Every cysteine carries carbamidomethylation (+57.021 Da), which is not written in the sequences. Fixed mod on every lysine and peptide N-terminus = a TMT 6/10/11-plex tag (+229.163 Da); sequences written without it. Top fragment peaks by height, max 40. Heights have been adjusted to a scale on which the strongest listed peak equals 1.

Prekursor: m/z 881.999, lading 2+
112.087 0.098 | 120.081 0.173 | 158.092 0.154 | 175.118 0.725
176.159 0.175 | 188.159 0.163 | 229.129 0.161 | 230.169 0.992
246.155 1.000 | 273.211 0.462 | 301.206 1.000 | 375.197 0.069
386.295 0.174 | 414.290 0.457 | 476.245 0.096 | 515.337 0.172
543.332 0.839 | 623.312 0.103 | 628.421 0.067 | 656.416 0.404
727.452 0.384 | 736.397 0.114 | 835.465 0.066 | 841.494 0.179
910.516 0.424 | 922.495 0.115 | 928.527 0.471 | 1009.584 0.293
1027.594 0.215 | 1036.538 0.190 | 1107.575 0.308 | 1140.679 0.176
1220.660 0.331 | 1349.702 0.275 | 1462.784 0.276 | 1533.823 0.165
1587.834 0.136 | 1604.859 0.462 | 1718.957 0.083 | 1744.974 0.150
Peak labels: 175.118 -> y1 +R | 246.155 -> y2 +A | 375.197 -> y3 +E | 476.245 -> y4 +T | 623.312 -> y5 +F | 736.397 -> y6 +L | 835.465 -> y7 +V | 922.495 -> y8 +S | 1036.538 -> y9 +N | 1107.575 -> y10 +A | 1220.660 -> y11 +L | 1349.702 -> y12 +E | 1462.784 -> y13 +L | 301.206 -> b1 +A | 414.290 -> b2 +L | 543.332 -> b3 +E | 656.416 -> b4 +L | 727.452 -> b5 +A | 841.494 -> b6 +N | 928.527 -> b7 +S | 1027.594 -> b8 +V | 1140.679 -> b9 +L | 158.092 -> y1-NH3 | 229.129 -> y2-NH3 | 910.516 -> b7-H2O | 1009.584 -> b8-H2O | 273.211 -> a1 | 386.295 -> a2 | 515.337 -> a3 | 628.421 -> a4 | 112.087 -> Imm-R-NH3 | 120.081 -> Imm-F | 230.169 -> tag ion
Rank 1: ALELANSVLFTEAR, 0.99
Mods: only the fixed ones

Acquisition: The specimen is from Nematostella vectensis. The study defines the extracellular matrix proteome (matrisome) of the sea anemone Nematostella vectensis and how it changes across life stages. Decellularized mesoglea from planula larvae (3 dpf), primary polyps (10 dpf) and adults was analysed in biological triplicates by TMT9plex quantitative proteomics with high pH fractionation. Conditions of this sample: material: decellularized mesoglea (extracellular matrix). Digestion enzyme: trypsin. Acquisition was done on Q Exactive.